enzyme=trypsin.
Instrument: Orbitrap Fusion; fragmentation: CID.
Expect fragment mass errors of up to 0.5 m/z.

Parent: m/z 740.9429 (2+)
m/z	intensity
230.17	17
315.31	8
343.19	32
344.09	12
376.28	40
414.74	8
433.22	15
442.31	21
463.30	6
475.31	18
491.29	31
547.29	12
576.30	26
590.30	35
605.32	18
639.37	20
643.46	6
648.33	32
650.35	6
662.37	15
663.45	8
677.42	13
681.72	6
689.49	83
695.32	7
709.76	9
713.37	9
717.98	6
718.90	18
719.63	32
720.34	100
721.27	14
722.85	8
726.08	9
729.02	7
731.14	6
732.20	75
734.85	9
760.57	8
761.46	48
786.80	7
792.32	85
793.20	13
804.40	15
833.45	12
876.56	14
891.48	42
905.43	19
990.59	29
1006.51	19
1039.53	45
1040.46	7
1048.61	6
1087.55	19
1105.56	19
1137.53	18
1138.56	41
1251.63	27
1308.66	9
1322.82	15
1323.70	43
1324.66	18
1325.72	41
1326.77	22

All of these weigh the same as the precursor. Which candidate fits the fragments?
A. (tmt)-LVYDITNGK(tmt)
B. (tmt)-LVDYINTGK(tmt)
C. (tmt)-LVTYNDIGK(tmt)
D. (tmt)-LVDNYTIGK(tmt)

Candidate A. Matches (b and y ions) = 15 for A, 12 for B, 8 for C and 8 for D.

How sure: 99%
Annotation: b4 = 720.34 | prec-H2O(2+) = 732.20 | y5 = 761.46 | y7 = 1039.53 | y8 = 1138.56 | y1 = 376.28 | y4 = 648.33 | b1 = 343.19 | b2 = 442.31 | b8-H2O = 1087.55 | b8 = 1105.56 | b3 = 605.32 | y2 = 433.22 | y6 = 876.56 | b4 M+1 = 721.27 | b5 = 833.45 | y3 = 547.29 | a1 = 315.31 | y7 M+1 = 1040.46 | b7 = 1048.61